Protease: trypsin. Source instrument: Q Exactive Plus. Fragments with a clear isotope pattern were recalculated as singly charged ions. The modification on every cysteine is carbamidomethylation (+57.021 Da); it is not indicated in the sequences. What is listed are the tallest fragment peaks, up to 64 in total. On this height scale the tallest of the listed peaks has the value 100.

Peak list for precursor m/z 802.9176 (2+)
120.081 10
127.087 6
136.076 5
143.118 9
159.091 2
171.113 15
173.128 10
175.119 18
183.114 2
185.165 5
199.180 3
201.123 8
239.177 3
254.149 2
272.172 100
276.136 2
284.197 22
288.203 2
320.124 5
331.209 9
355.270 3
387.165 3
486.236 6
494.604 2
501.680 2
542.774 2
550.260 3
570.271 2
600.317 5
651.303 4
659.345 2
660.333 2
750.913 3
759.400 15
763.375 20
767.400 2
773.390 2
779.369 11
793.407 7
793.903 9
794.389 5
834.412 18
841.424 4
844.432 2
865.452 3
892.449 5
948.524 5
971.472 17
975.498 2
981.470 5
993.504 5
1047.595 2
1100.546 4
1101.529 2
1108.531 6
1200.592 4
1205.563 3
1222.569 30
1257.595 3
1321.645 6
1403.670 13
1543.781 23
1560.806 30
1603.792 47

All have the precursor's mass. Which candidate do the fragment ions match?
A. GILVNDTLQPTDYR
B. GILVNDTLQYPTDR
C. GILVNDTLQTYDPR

Candidate C. Tally of matched b and y ions: 10 for A, 10 for B and 12 for C.

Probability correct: 99%
Labelled peaks:
| m/z | ion |
|---|---|
| 175.12 | y1 |
| 272.17 | y2 |
| 550.26 | y4 |
| 651.30 | y5 |
| 779.37 | y6 |
| 892.45 | y7 |
| 993.50 | y8 |
| 1108.53 | y9 |
| 1222.57 | y10 |
| 1321.65 | y11 |
| 171.11 | b2 |
| 284.20 | b3 |
| 975.50 | y8-H2O |
| 143.12 | a2 |
| 793.90 | p-H2O^2 |
| 136.08 | Y immonium |